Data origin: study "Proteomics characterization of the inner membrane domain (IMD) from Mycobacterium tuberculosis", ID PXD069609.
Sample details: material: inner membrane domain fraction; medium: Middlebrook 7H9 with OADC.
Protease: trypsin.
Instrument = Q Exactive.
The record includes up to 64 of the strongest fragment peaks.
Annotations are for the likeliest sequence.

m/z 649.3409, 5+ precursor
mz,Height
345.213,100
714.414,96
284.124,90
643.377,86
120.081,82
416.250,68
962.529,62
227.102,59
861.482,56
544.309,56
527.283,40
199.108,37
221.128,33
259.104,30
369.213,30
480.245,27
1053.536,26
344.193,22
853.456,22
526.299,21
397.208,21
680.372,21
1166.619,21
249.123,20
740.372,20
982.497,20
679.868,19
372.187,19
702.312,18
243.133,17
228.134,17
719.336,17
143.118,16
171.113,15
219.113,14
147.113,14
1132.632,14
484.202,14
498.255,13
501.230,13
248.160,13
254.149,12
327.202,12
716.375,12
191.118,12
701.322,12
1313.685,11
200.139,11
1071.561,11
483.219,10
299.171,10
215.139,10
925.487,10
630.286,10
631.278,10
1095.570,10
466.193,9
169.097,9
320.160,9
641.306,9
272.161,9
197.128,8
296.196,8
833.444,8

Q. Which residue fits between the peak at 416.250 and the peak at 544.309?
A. Observed 128.059, residue mass 128.059, matched to glutamine (Q).

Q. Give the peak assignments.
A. 147.113 y1 | 248.160 y2 | 345.213 y3 | 416.250 y4 | 544.309 y5 | 643.377 y6 | 714.414 y7 | 861.482 y8 | 962.529 y9 | 1132.632 y11 | 679.868 y13++ | 259.104 b3 | 372.187 b4 | 501.230 b5 | 719.336 b7 | 327.202 y3-H2O | 526.299 y5-H2O | 527.283 y5-NH3 | 483.219 b5-H2O | 484.202 b5-NH3 | 630.286 b6-H2O | 631.278 b6-NH3 | 701.322 b7-H2O | 702.312 b7-NH3 | 982.497 b19-H2O++ | 344.193 a4 | 143.118 internal LG-CO | 169.097 internal AP | 171.113 internal LG | 191.118 internal FA-CO | 197.128 internal PV | 199.108 internal PT | 200.139 internal NL-CO | 215.139 internal IT | 219.113 internal FA | 221.128 internal TF-CO | 227.102 internal PE | 228.134 internal NL | 243.133 internal LE | 249.123 internal TF | 254.149 internal GIT-H2O | 272.161 internal GIT | 284.124 internal PEG | 296.196 internal PVV | 299.171 internal AVQ | 320.160 internal TFA | 397.208 internal PEGI | 498.255 internal PEGIT | 120.081 imm. F | 680.372 y13++ 13C

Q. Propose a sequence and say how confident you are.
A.
- GSNLEFALGYSHPVVIEAPEGITFAVQAPTK: 0.99

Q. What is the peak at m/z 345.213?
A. Assignment for m/z 345.213: y3, i.e. the last 3 residues (PTK), charge 1+.

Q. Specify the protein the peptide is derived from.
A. Large ribosomal subunit protein uL6 (rplF, P9WH81), residues 101 to 131.